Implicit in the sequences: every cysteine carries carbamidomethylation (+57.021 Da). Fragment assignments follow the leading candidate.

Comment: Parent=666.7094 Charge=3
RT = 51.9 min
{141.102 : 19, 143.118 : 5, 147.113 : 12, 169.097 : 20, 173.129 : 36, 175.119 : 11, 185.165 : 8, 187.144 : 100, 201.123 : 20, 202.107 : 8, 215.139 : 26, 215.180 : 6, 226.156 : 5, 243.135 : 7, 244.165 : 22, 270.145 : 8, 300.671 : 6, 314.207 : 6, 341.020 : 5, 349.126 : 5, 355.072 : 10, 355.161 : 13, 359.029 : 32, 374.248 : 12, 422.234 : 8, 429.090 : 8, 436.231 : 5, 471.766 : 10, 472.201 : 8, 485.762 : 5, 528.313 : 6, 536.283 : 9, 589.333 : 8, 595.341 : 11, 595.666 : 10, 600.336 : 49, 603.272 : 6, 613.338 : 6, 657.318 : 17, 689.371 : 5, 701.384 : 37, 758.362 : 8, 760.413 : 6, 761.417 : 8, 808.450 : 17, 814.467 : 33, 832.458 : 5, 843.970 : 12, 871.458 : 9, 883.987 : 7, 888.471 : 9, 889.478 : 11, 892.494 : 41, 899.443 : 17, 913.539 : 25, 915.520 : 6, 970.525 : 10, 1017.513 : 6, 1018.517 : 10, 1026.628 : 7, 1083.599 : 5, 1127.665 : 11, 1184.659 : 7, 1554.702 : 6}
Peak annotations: 147.113 [y1], 600.336 [y5], 300.671 [y5^2], 701.384 [y6], 814.467 [y7], 913.539 [y8], 1026.628 [y9], 1127.665 [y10], 808.450 [y15^2], 843.970 [y16^2], 892.494 [y17^2], 215.139 [b2], 871.458 [b9], 436.231 [b9^2], 1184.659 [b12], 883.987 [y17-17^2], 187.144 [a2], 141.102 [internal PA-28], 169.097 [internal PA], 270.145 [internal PAT], 314.207 [internal TIV], 355.161 [internal PEQ], 472.201 [internal PATSD]
First choice: TIPATSDGKTIVLTPEQVK, probability 0.99
Matched intensity: 54% | Bond coverage: 10 of 18 | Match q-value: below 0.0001 | From protein: Photosystem II extrinsic protein V (psbV, D1J771) | Precursor neutral mass: 1997.106 Da

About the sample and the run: The sample material stems from Ectocarpus siliculosus. Sample conditions: strain: Ec32; material: histones from isolated nuclei; extract: acid-extracted histones, SDS-PAGE gel band, protease digest. Protease: trypsin. Mass spectrometer Q Exactive HF-X, fragmentation HCD.